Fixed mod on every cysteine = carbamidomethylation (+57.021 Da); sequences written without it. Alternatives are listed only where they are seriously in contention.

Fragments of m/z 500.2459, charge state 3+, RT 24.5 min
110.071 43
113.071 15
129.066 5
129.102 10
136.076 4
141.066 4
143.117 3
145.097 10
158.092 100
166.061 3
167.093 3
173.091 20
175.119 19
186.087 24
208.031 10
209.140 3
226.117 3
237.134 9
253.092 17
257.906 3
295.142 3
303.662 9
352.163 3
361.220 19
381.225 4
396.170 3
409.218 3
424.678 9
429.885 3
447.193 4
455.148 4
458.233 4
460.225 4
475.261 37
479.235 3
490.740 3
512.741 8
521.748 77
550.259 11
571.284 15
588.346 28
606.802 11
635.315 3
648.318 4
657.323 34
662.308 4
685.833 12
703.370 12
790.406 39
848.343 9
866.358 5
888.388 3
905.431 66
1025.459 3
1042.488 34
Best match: none found
Neutral mass: 1497.716 Da

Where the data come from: The biological source of the sample is Burkholderia sp. H5.7(2011). Experimental condition: strain: SRS-46; genome: SAMN08567954; material: cells; treatment: untreated (no uranium); dose: 0 µM uranium; time: 1 day; medium: 4 M medium with 0.04% yeast extract. The digest was prepared with trypsin. MS instrument: Q Exactive.